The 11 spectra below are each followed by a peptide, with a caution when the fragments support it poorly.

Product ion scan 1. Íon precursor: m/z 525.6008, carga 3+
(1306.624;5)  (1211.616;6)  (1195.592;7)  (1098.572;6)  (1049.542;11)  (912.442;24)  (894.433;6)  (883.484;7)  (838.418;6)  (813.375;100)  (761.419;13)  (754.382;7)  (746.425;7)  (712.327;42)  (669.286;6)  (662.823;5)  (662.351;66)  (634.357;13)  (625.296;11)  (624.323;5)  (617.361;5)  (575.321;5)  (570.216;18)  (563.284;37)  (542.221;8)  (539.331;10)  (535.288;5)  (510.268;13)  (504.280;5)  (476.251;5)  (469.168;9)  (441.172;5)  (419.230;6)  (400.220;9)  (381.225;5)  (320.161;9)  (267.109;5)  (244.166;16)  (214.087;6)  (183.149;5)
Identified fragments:
244.166 y2
381.225 y3
510.268 y4
625.296 y5
712.327 y6
813.375 y7
912.442 y8
400.220 b4
563.284 b5
662.351 b6
761.419 b7
894.433 y8-H2O
535.288 a5
634.357 a6
267.109 EH internal
320.161 GVY internal
419.230 GVYV internal
469.168 SDEH internal
Match: DKGVYVVTSDEHPK as its M+1 isotope
Probability correct: 0.99
Runners-up: -

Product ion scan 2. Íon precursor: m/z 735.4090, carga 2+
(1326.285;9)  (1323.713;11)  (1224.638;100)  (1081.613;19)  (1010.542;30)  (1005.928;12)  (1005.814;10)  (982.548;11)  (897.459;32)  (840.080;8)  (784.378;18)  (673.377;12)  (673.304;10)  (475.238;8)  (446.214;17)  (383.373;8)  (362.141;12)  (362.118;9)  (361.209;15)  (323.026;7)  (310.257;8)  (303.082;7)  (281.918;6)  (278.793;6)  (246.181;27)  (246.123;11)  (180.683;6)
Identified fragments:
246.181 y2
361.209 y3
446.214 b3
784.378 b7
897.459 b8
1010.542 b9
1224.638 b11
1323.713 b12
982.548 a9
Match: (+27.99)-NFRPSPGLLVDVK
Probability correct: 0.65
Runners-up: other - 0.35

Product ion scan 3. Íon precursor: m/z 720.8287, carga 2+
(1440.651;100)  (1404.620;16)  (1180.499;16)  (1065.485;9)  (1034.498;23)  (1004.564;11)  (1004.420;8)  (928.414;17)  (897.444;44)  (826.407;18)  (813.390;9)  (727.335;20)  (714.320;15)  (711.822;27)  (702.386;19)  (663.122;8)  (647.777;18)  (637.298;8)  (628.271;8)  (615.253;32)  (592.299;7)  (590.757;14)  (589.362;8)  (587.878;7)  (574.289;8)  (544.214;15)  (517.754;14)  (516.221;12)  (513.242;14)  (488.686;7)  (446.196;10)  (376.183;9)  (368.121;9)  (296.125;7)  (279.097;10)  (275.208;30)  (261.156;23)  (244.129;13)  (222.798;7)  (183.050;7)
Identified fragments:
261.156 y2
376.183 y3
513.242 y4
628.271 y5
727.335 y6
826.407 y7
897.444 y8
1034.498 y9
517.754 y9^2+
279.097 b2
544.214 b4
615.253 b5
714.320 b6
813.390 b7
928.414 b8
1065.485 b9
1180.499 b10
590.757 b10^2+
647.777 b11^2+
244.129 y2-NH3
516.221 a4
711.822 precursor-H2O^2+
1440.651 precursor
368.121 DHD internal
Match: (+27.99)-YSQHAVVDHDNK
Probability correct: 0.85
Runners-up: other - 0.15

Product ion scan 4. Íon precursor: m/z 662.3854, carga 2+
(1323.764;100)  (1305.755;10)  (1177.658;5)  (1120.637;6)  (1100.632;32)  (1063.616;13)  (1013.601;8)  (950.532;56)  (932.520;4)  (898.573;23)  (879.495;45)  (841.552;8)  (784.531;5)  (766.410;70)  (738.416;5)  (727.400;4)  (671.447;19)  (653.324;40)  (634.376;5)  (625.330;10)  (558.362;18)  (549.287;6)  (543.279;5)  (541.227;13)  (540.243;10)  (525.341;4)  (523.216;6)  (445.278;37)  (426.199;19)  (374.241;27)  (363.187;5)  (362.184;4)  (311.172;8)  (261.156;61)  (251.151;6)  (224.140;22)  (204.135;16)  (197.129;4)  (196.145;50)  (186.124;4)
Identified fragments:
204.135 y2
261.156 y3
374.241 y4
445.278 y5
558.362 y6
671.447 y7
784.531 y8
841.552 y9
898.573 y10
1013.601 y11
311.172 b3
426.199 b4
540.243 b6
653.324 b7
766.410 b8
879.495 b9
950.532 b10
1063.616 b11
1120.637 b12
1177.658 b13
186.124 y2-H2O
224.140 b2-H2O
523.216 b6-NH3
932.520 b10-H2O
625.330 a7
738.416 a8
1323.764 precursor
Match: QLS(-18.01)DGGLLIAIGGK
Probability correct: 0.30
Runners-up: other - 0.70

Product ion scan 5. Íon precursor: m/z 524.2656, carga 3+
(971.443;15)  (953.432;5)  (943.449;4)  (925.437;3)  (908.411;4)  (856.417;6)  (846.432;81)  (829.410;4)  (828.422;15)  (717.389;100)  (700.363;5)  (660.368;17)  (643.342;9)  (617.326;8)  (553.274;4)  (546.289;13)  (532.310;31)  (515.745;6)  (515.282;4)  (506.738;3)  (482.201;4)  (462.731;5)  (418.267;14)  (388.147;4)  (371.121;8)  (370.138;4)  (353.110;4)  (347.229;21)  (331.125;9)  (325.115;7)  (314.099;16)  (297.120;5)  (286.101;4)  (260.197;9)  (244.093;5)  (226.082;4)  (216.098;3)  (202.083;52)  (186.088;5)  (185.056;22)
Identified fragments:
260.197 y2
546.289 y5
617.326 y6
846.432 y9
700.363 y7-H2O
828.422 y9-H2O
829.410 y9-NH3
216.098 SGA internal
244.093 AN(+0.98)G internal
Match: VNIHSSSGATAN(+0.98)GNIK
Probability correct: 0.60
Runners-up: VNIHSSSGATANGN(+0.98)IK - 0.20; other - 0.20

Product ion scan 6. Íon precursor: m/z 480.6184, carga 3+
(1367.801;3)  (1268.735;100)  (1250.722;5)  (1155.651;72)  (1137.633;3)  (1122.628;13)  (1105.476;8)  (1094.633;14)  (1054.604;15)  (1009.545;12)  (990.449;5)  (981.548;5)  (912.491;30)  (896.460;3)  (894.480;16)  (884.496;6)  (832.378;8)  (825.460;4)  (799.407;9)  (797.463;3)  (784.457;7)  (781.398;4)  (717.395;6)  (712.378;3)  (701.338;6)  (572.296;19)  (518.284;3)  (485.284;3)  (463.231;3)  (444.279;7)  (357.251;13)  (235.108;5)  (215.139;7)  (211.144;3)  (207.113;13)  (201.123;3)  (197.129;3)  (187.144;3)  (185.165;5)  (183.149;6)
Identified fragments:
357.251 y3
444.279 y4
784.457 y8
1054.604 y10
1155.651 y11
1268.735 y12
1367.801 y13
1137.633 y11-H2O
1250.722 y12-H2O
183.149 PI-CO internal
187.144 IT-CO internal
197.129 IT-H2O internal
211.144 PI internal
215.139 IT internal
485.284 ITNR internal
Match: AVITNRPGSVSPIK as its M+1 isotope
Probability correct: 0.99
Runners-up: -

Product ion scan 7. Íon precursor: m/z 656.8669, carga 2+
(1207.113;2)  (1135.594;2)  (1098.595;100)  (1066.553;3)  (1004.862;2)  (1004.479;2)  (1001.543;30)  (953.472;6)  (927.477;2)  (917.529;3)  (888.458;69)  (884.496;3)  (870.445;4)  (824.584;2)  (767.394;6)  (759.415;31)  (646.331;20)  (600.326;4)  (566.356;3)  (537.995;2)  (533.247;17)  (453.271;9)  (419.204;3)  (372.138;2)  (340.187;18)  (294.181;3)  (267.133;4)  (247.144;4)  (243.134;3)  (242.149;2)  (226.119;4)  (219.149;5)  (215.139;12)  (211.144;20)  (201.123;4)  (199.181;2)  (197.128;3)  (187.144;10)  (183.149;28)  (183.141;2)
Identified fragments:
419.204 y3
533.247 y4
646.331 y5
759.415 y6
888.458 y7
1001.543 y8
1098.595 y9
600.326 y10^2+
215.139 b2
870.445 y7-H2O
197.128 b2-H2O
294.181 b3-H2O
187.144 a2
183.149 PL-CO internal
211.144 PL internal
243.134 LE internal
340.187 PLE internal
453.271 PLEL internal
566.356 PLELL internal
Match: LTPLELLNFD(-18.01)R
Probability correct: 0.85
Runners-up: other - 0.15

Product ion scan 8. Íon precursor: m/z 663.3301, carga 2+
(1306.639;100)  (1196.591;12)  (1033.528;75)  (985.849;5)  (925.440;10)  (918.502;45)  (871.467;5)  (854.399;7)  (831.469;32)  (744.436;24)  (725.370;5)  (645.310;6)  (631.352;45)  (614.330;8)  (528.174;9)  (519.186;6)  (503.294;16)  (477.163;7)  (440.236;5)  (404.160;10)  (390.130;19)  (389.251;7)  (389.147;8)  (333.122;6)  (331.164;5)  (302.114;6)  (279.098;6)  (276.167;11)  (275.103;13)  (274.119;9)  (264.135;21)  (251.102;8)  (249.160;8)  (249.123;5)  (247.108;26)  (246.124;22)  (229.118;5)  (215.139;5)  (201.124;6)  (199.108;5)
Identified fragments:
276.167 y2
389.251 y3
503.294 y4
631.352 y5
744.436 y6
831.469 y7
918.502 y8
1033.528 y9
1196.591 y10
614.330 y5-NH3
274.119 b2-H2O
275.103 b2-NH3
389.147 b3-H2O
390.130 b3-NH3
477.163 b4-NH3
264.135 a2
201.124 SI internal
215.139 LT internal
251.102 YD-CO internal
279.098 YD internal
Match: QYDSSIQNLTR as its M+1 isotope
Probability correct: 0.99
Runners-up: -

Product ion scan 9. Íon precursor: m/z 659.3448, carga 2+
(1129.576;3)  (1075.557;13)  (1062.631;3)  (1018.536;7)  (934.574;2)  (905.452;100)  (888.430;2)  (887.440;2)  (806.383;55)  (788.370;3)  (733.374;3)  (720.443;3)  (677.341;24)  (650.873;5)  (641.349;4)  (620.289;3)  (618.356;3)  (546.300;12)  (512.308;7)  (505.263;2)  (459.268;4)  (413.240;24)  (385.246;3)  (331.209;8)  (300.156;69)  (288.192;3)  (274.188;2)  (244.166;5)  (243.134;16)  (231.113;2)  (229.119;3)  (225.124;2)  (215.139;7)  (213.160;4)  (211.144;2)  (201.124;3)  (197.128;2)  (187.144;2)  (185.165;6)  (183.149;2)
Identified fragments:
274.188 y2
331.209 y3
459.268 y4
546.300 y5
677.341 y6
806.383 y7
905.452 y8
1018.536 y9
1075.557 y10
243.134 b2
300.156 b3
413.240 b4
512.308 b5
641.349 b6
788.370 y7-H2O
887.440 y8-H2O
888.430 y8-NH3
225.124 b2-H2O
215.139 a2
385.246 a4
185.165 IV-CO internal
201.124 VE-CO internal
213.160 IV internal
229.119 VE internal
Match: (+27.99)-TIGIVEMSQGVR
Probability correct: 0.90
Runners-up: -

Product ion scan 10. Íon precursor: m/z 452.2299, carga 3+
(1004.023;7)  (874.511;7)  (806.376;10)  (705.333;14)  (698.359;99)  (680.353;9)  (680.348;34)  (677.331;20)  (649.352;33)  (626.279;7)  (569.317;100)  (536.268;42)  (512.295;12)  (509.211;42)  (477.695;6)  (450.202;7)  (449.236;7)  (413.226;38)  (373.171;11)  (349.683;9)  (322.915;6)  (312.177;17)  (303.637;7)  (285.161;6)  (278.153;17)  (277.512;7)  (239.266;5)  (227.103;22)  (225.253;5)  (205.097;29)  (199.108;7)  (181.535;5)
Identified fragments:
449.236 y4
536.268 y5
649.352 y6
509.211 b5
303.637 b6^2+
705.333 b7
Match: GHGQEPVISSSQK as its M+1 isotope
Probability correct: 0.90
Runners-up: -

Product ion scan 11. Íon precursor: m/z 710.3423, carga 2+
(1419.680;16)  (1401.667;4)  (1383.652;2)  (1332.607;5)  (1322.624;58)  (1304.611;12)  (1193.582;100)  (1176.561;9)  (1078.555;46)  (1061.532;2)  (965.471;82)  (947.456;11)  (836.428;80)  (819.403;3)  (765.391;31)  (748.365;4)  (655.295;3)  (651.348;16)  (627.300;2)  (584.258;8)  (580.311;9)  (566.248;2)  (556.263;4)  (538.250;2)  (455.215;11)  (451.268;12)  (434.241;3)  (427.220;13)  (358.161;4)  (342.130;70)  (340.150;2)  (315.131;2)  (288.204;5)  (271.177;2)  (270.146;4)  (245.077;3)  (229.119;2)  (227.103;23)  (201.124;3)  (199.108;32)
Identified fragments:
288.204 y2
451.268 y3
580.311 y4
651.348 y5
765.391 y6
836.428 y7
965.471 y8
1078.555 y9
1193.582 y10
1322.624 y11
227.103 b2
342.130 b3
455.215 b4
584.258 b5
655.295 b6
271.177 y2-NH3
434.241 y3-NH3
748.365 y6-NH3
819.403 y7-NH3
947.456 y8-H2O
1061.532 y9-NH3
1176.561 y10-NH3
1304.611 y11-H2O
566.248 b5-H2O
199.108 a2
427.220 a4
556.263 a5
627.300 a6
1419.680 precursor
201.124 DL-CO internal
229.119 DL internal
245.077 ED internal
315.131 EAN internal
340.150 EDL-H2O internal
358.161 EDL internal
Match: PEDLEANAEYIR
Probability correct: 0.99
Runners-up: -

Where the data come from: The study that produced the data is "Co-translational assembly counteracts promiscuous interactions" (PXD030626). The sample was prepared from Saccharomyces cerevisiae. Protease for the digest: trypsin. Acquired on Orbitrap Fusion Lumos. The peak lists were processed by MaxQuant, which moves fragments of known charge to their 1+ m/z.